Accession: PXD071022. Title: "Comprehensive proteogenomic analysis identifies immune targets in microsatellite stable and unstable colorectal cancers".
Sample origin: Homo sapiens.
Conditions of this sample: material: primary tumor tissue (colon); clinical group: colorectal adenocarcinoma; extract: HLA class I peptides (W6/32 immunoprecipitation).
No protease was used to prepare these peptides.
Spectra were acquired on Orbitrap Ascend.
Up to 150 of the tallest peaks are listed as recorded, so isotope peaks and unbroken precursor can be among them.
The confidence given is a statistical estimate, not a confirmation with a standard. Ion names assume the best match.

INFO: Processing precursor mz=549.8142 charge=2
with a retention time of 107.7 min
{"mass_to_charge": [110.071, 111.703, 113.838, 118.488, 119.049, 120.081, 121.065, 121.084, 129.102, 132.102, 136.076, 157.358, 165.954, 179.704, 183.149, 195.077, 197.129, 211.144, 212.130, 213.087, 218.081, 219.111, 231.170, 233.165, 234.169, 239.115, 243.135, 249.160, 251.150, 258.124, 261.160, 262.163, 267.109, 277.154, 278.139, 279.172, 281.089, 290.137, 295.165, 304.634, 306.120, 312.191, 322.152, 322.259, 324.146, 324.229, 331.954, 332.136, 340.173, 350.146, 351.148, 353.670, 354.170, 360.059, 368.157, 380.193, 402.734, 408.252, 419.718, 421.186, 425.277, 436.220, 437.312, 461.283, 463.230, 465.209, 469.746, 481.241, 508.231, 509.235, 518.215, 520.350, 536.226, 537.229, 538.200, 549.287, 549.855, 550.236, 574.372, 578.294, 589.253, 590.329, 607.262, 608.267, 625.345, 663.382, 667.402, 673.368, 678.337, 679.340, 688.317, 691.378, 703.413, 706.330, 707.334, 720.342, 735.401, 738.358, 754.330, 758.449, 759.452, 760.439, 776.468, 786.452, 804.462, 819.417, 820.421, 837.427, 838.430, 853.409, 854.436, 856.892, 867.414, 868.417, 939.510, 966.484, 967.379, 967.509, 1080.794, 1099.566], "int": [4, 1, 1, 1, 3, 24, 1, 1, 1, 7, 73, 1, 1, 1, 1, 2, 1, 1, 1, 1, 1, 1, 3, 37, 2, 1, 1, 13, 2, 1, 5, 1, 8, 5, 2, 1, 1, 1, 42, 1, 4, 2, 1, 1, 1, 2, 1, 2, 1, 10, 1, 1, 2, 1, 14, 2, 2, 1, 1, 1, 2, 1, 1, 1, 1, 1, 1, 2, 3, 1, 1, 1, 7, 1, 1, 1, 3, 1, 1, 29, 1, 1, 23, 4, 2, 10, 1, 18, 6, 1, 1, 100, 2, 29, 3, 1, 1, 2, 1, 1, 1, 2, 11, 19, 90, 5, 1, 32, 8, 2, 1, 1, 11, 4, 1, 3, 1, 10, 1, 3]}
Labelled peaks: 132.102 y(1) | 295.165 y(2) | 408.252 y(3) | 267.109 b(2) | 368.157 b(3) | 465.209 b(4) | 578.294 b(5) | 691.378 b(6) | 804.462 b(7) | 402.734 b(7) 2+ | 277.154 y(2)-H2O | 350.146 b(3)-H2O | 673.368 b(6)-H2O | 786.452 b(7)-H2O | 239.115 a(2) | 663.382 a(6) | 776.468 a(7) | 183.149 PL-CO internal | 211.144 PL internal | 312.191 TPL internal | 324.229 PLI internal | 425.277 TPLI internal | 437.312 PLII internal | 110.071 immonium H | 136.076 immonium Y | 351.148 b(3)-H2O iso1
Call: HETPLIIYL
Confidence: firm, 99%
Calculated monoisotopic mass: 1097.6121 Da; Error: +1.6 ppm; Backbone bonds with an ion: 7 of 8; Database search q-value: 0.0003; Protein: GPI-anchor transamidase component PIGU (PIGU, Q9H490); Position in protein: 64-72; Neutral mass: 1097.614 Da